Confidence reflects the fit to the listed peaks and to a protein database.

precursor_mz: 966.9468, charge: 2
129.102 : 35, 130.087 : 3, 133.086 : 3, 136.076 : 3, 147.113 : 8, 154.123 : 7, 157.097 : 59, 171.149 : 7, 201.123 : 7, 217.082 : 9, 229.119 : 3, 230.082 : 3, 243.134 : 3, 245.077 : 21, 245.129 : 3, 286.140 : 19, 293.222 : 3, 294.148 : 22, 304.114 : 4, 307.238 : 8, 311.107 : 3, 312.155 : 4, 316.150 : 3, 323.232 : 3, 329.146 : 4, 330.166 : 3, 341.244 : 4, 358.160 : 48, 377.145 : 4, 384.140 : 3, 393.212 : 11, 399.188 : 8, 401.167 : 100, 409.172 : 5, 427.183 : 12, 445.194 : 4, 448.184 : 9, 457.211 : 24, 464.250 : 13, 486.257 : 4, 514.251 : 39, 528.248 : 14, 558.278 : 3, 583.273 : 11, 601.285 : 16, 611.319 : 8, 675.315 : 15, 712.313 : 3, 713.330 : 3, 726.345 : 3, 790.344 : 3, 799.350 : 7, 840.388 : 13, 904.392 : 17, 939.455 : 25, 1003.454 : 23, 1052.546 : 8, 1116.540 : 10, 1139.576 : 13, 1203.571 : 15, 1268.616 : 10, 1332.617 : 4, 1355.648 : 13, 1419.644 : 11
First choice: (+43.01)-LEDLSESIVNDFAYM(+15.99)K
Confidence: highly likely
Not ruled out: n/a
Modified residues: carbamylation on the N-terminus and oxidation on M15 | Molecular formula: C84H129N19O31S | Theoretical neutral mass: 1931.8823 Da | Mass error: -1.7 ppm | Share of listed intensity explained: 90% | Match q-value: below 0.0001 | Protein match: Transmembrane emp24 domain-containing protein 10 (Tmed10, Q9D1D4) | Taxon: Mus musculus | Order not shown by the fragments: none
Annotation: 147.113 = y1; 294.148 = y2; 457.211 = y3; 528.248 = y4; 675.315 = y5; 790.344 = y6; 904.392 = y7; 1003.454 = y8; 1116.540 = y9; 1203.571 = y10; 1332.617 = y11; 1419.644 = y12; 157.097 = b1; 286.140 = b2; 401.167 = b3; 514.251 = b4; 601.285 = b5; 130.087 = y1-NH3; 393.212 = y3-CH4SO; 464.250 = y4-CH4SO; 611.319 = y5-CH4SO; 726.345 = y6-CH4SO; 840.388 = y7-CH4SO; 939.455 = y8-CH4SO; 1052.546 = y9-CH4SO; 1139.576 = y10-CH4SO; 1268.616 = y11-CH4SO; 1355.648 = y12-CH4SO; 583.273 = b5-H2O; 712.313 = b6-H2O; 799.350 = b7-H2O; 129.102 = a1; 486.257 = a4; 201.123 = int. LS; 217.082 = int. SE; 229.119 = int. DL; 245.077 = int. ED; 304.114 = int. SES; 311.107 = int. YM(+15.99); 312.155 = int. LSE-H2O; 316.150 = int. DLS; 329.146 = int. VND; 330.166 = int. LSE; 358.160 = int. EDL; 377.145 = int. NDF; 445.194 = int. EDLS; 448.184 = int. NDFA; 136.076 = immonium Y

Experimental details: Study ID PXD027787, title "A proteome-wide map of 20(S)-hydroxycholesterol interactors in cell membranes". The sample material stems from Mus musculus. Cleavage enzyme: trypsin. Fragmentation used: HCD.